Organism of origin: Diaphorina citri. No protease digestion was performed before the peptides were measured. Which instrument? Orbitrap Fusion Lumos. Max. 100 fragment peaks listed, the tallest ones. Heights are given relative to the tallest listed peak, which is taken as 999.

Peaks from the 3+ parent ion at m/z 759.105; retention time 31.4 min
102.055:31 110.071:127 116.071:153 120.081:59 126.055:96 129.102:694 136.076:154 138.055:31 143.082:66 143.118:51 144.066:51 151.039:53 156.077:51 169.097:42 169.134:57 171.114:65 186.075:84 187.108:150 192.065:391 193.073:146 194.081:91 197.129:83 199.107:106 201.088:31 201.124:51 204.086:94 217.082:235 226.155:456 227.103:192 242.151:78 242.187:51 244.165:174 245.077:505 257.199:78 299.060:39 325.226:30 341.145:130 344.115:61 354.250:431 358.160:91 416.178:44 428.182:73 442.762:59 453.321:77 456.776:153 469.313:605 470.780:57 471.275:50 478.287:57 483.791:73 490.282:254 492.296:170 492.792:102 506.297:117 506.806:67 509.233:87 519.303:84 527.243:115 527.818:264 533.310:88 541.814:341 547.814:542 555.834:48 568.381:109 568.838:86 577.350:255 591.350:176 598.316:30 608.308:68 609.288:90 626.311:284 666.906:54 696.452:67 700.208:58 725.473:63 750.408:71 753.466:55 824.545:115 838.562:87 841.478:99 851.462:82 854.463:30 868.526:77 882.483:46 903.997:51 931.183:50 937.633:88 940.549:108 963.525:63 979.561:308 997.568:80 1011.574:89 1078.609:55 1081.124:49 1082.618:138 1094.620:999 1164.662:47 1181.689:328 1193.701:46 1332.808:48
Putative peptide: DELKKNLVAAVPENSVVPKKP
Conf.: confident, 99%
Modified residues: none; Monoisotopic mass: 2274.2947 Da; Explained intensity: 61%; Protein: Uncharacterized protein LOC103515738 isoform X1 (LOC103515738, A0A1S3DC18); Species: Diaphorina citri; Order not fixed by the main ion series: D1-E2, K4-L7, N14-V16, P18-K19
Assignments: E immonium 102.06, y1 116.07, int. AA 143.08, int. VA-CO 143.12, int. SV-H2O 169.10, int. VP-CO 169.13, int. VA 171.11, int. SV 187.11, int. VP 197.13, int. PE-CO 199.11, a2 217.08, y2-H2O 226.16, int. PE 227.10, int. VAA 242.15, int. LK 242.19, y2 244.17, b2 245.08, int. KK 257.20, int. VPK 325.23, int. PEN 341.15, y3-H2O 354.25, b3 358.16, int. VPKK 453.32, y4 469.31, b8^2 470.78, y9-H2O^2 490.28, b9^2 506.30, int. PENSV 527.24, b10^2 541.81, y10^2 547.81, y5 568.38, b11^2 591.35, int. PENSVV 626.31, b7 841.48, b16^2 854.46, y8 868.53, b17^2 904.00, b8 940.55, y9-H2O 979.56, y9 997.57, b9 1011.57, b10 1082.62, y10 1094.62, b11-NH3 1164.66, b11 1181.69